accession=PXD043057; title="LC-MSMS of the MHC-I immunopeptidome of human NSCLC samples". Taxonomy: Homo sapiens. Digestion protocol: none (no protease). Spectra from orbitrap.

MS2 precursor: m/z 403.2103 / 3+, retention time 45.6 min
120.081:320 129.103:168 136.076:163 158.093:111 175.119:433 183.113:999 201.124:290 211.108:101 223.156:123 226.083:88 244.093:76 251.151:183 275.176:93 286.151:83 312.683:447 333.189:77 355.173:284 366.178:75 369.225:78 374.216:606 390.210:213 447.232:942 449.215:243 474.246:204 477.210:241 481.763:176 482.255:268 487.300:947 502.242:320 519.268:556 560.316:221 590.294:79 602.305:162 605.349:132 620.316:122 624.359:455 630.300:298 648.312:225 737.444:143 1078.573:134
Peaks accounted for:
175.12: y1 +R
333.19: y3 +SA
390.21: y4 +G
447.23: y5 +G
560.32: y6 +L
1078.57: y10
648.31: b5
158.09: y1-NH3
355.17: b3-H2O
502.24: b4-H2O
630.30: b5-H2O
620.32: a5
519.27: internal SRFQ
120.08: Imm-F
Best candidate: ESRFQLGGSAR, probability 99%
Modified residues: none
Formula: C50H82N18O17
Monoisotopic mass: 1206.6105 Da
Error: -1.2 ppm
Share of listed intensity explained: 39%
Protein match: UPF0696 protein C11orf68 (C11orf68, Q9H3H3)
Protein positions: 268-278
Protein's organism: Homo sapiens
Measured neutral mass: 1206.609 Da